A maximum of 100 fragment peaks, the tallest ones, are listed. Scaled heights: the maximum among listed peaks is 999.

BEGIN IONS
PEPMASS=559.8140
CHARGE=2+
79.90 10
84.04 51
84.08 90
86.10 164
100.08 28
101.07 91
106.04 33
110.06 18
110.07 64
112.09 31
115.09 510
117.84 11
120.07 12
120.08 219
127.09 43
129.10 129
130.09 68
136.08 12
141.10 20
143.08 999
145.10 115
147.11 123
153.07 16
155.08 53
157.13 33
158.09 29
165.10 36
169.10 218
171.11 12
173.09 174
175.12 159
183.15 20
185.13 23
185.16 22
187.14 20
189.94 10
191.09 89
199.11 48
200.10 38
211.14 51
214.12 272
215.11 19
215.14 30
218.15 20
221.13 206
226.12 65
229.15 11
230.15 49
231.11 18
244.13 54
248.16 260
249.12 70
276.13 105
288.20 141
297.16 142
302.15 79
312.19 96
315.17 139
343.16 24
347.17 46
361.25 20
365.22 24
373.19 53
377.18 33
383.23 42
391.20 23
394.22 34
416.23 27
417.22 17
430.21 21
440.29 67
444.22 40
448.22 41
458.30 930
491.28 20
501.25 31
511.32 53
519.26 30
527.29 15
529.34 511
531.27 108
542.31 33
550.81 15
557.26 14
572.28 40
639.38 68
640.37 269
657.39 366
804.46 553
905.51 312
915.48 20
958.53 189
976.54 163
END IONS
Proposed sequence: AAATFQAPLTK, 0.99
Chemical formula: C51H83N13O15
Error: +0.3 ppm
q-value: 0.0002
Protein's organism: Streptomyces rimosus
Residues the ladder does not order: none
Assigned peaks: 147.11 (y1+); 248.16 (y2+); 361.25 (y3+); 458.30 (y4+); 529.34 (y5+); 657.39 (y6+); 804.46 (y7+); 905.51 (y8+); 976.54 (y9+); 143.08 (b2+); 214.12 (b3+); 315.17 (b4+); 129.10 (y1-H2O+); 130.09 (y1-NH3+); 230.15 (y2-H2O+); 440.29 (y4-H2O+); 511.32 (y5-H2O+); 639.38 (y6-H2O+); 640.37 (y6-NH3+); 394.22 (y7-NH3++); 958.53 (y9-H2O+); 297.16 (b4-H2O+); 444.22 (b5-H2O+); 572.28 (b6-H2O+); 115.09 (a2+); 550.81 (parent-H2O++); 141.10 (int. AP-CO); 145.10 (int. AT-CO); 155.08 (int. AT-H2O); 169.10 (int. AP); 173.09 (int. AT); 183.15 (int. PL-CO); 187.14 (int. LT-CO); 200.10 (int. QA); 211.14 (int. PL); 215.14 (int. LT); 221.13 (int. TF-CO); 226.12 (int. AAT-H2O); 231.11 (int. TF-H2O); 244.13 (int. AAT); 249.12 (int. TF); 276.13 (int. FQ); 312.19 (int. PLT); 347.17 (int. FQA); 377.18 (int. TFQ); 383.23 (int. APLT); 391.20 (int. AATF); 448.22 (int. ATFQ); 84.04 (imm. Q-NH3); 84.08 (imm. K-NH3); 86.10 (imm. L/I); 101.07 (imm. Q); 120.08 (imm. F)

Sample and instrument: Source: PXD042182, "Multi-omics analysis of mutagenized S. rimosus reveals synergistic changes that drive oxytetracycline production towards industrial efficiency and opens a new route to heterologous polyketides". Sample source (organism): Streptomyces rimosus subsp. rimosus. Sample conditions: material: cells. Proteins were digested with trypsin. Acquired on Q Exactive HF. Fragments with a clear isotope pattern were recalculated as singly charged ions.